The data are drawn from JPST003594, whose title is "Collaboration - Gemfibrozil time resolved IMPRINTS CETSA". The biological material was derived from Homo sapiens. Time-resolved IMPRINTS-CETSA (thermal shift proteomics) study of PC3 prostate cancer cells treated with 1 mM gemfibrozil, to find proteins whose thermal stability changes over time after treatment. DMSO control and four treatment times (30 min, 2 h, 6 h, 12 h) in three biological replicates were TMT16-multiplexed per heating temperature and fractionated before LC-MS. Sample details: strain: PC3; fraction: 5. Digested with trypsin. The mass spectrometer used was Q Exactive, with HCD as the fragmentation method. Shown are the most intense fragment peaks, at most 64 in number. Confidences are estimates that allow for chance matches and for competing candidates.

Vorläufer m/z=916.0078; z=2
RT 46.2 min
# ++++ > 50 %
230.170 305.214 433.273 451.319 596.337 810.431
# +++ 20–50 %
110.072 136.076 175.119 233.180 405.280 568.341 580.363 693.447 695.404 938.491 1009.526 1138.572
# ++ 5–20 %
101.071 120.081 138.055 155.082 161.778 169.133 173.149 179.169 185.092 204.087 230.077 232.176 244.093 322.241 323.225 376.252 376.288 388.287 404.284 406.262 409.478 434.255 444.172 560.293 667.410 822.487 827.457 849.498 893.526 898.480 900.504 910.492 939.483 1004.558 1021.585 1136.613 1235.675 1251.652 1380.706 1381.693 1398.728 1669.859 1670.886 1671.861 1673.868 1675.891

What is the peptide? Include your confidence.
(tmtpro)-QYVDQAELEK(tmtpro)
Match probability: 0.99

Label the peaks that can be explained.
b1 = 433.273, y1 = 451.319, b4 = 810.431, b2 = 596.337, intact tag = 305.214, b3 = 695.404, b5 = 938.491, y3 = 693.447, y2 = 580.363, b7 = 1138.572, b6 = 1009.526, a2 = 568.341, imm. Y = 136.076, a1 = 405.280, y4 = 822.487, y5 = 893.526, b8 = 1251.652, y7 = 1136.613, y6 = 1021.585, imm. Q = 101.071, b9 = 1380.706, a3 = 667.410, y6-NH3 = 1004.558, a5 = 910.492, internal DQ = 244.093, y8 = 1235.675, y7-NH3++ = 560.293, internal DQAE = 444.172

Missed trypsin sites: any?
Zero.

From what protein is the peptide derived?
Hydroxymethylglutaryl-CoA synthase, cytoplasmic (HMGCS1, Q01581), residues 29 to 38.

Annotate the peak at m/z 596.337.
m/z 596.337 represents b2, namely the first 2 residues (QY), charge 1+.